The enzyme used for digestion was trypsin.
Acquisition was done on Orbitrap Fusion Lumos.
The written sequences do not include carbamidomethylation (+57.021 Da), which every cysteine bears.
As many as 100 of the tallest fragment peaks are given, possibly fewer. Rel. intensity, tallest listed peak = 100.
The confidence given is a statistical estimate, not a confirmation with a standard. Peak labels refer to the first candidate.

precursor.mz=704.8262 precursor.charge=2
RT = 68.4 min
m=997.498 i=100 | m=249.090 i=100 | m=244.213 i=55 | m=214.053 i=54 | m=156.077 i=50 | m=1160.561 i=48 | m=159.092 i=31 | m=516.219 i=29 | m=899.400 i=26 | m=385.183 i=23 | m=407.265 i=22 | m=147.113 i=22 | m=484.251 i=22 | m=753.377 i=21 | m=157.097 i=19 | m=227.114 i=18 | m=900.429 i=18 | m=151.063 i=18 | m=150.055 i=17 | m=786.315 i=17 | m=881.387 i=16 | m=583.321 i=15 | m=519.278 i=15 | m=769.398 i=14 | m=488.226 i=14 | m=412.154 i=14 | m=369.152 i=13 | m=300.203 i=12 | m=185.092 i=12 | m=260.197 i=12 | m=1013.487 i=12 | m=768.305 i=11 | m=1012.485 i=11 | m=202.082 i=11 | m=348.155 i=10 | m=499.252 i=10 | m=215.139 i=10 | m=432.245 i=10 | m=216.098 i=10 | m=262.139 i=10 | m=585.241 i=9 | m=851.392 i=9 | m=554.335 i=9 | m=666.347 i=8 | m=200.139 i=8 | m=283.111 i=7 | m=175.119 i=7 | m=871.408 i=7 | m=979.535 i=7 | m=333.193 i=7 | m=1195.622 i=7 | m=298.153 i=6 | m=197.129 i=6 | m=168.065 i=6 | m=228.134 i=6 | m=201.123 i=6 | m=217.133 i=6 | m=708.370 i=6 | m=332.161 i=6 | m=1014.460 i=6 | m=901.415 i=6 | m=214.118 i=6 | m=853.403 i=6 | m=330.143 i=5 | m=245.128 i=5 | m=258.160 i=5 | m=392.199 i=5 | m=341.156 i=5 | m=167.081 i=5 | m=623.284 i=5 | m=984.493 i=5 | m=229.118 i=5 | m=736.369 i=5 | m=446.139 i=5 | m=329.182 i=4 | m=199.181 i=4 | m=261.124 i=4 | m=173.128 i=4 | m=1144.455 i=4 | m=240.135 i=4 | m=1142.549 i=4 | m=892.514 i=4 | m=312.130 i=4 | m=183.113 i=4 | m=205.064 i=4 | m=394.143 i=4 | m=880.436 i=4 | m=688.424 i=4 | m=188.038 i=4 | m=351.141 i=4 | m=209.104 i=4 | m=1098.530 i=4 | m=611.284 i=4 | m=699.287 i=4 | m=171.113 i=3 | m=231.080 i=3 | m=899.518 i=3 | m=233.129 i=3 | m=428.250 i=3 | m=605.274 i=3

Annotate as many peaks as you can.
- 147.113: y_1
- 185.092: b_2-CH4SO
- 231.080: b_2-H2O
- 249.090: b_2
- 262.139: y_2
- 332.161: int(PFS)
- 348.155: b_3-CH4SO
- 394.143: b_3-H2O
- 412.154: b_3
- 432.245: y_4
- 499.252: y_9(2+)
- 519.278: y_5
- 623.284: int(PFSFSG)
- 666.347: y_6
- 753.377: y_7
- 997.498: y_9
- 1142.549: y_10-H2O
- 1160.561: y_10

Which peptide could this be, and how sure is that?
TM[+15.9949]YPFSFSGIDK
ID confidence: 99%
Close rivals: nothing close

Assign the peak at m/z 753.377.
m/z 753.377 is identified as y_7, representing the last 7 residues (SFSGIDK), charge 1+.

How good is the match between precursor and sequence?
The calculated m/z comes out at 704.8263, for an error of -0.1 ppm.

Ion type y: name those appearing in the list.
y1, y2, y4, y5, y6, y7, y9 and y10.

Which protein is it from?
Vacuolar sorting protein 26, putative (EHI_062490, A0A8U0WP80), residues 100 to 111.